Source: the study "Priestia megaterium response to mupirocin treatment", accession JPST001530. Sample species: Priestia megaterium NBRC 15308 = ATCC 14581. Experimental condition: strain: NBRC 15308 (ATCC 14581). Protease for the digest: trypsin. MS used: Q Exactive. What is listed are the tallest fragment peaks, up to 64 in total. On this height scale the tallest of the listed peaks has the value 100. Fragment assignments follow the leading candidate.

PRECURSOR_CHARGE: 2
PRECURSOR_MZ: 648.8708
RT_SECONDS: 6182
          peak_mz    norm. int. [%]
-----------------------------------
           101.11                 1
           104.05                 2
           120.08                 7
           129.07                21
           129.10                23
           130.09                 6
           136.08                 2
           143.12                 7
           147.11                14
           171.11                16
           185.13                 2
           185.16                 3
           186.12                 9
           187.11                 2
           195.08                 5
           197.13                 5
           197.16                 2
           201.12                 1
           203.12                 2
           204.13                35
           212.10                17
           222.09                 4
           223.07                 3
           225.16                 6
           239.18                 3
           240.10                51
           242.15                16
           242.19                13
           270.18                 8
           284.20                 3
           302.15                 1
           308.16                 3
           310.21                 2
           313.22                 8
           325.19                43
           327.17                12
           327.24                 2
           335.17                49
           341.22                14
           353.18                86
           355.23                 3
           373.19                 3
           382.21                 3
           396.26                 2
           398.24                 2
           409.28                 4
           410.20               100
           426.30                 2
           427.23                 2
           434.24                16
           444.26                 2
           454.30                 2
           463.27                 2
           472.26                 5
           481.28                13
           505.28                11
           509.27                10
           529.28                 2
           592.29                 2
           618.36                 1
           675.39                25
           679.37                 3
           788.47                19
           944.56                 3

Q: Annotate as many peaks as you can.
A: y1 147.11, y2 204.13, y3 335.17, y4 434.24, y5 505.28, y6 618.36, y7 675.39, y8 788.47, y10 944.56, b2 240.10, b3 353.18, b4 410.20, b5 509.27, b7 679.37, y1-H2O 129.10, y1-NH3 130.09, y2-H2O 186.12, y2-NH3 187.11, b2-H2O 222.09, b2-NH3 223.07, a2 212.10, a3 325.19, a4 382.21, a5 481.28, internal IG-CO 143.12, internal IG 171.11, internal LA 185.13, internal QI 242.15, internal IGV 270.18, internal IGL 284.20, internal AVM 302.15, internal GLAV 341.22, internal IGLA 355.23, internal QIGV 398.24, imm. K 101.11, imm. M 104.05

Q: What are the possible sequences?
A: [-17.0265]-QQIGVIGLAVMGK
Confidence in the match: 0.99

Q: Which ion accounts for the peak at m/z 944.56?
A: m/z 944.56 corresponds to y10, i.e. the last 10 residues (GVIGLAVMGK), charge 1+.

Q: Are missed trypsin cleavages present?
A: It has none.

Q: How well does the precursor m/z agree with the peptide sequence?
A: Using the theoretical m/z of 648.8708, one obtains an error of -0.1 ppm.

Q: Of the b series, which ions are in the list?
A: b2, b3, b4, b5 and b7.